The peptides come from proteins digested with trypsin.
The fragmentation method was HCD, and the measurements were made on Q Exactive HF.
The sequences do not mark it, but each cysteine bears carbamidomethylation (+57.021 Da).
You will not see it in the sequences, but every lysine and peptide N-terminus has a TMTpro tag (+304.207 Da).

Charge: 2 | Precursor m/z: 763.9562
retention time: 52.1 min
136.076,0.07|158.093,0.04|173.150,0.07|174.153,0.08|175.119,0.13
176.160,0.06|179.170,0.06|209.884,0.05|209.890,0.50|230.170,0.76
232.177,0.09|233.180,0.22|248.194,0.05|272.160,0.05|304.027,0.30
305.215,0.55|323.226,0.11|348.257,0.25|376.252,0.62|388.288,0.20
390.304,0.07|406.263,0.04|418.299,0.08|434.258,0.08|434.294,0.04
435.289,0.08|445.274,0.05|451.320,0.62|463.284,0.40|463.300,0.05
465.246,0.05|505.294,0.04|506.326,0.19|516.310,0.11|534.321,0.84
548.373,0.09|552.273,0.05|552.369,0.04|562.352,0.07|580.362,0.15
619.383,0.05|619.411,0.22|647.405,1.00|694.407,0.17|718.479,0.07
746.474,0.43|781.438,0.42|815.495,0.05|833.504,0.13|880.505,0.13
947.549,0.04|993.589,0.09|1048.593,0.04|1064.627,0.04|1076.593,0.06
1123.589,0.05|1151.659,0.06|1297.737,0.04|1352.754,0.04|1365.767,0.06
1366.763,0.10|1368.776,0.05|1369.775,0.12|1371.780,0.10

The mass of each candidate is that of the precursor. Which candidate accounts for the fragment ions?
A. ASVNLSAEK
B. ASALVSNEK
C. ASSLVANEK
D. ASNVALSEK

Answer: B
Matched b and y ions by option: 9 for A, 16 for B, 10 for C and 8 for D.

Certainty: 99%
Peaks accounted for:
647.405  b4
534.321  b3
376.252  b1
451.320  y1
305.215  intact tag
746.474  b5
781.438  y4
463.284  b2
348.257  a1
619.411  a4
506.326  a3
694.407  y3
580.362  y2
880.505  y5
833.504  b6
516.310  b3-H2O
993.589  y6
435.289  a2
718.479  a5
562.352  y2-H2O
1076.593  b8
1151.659  y8
815.495  b6-H2O
272.160  internal SAL
445.274  b2-H2O
1048.593  a8
947.549  b7
1064.627  y7
434.294  y1-NH3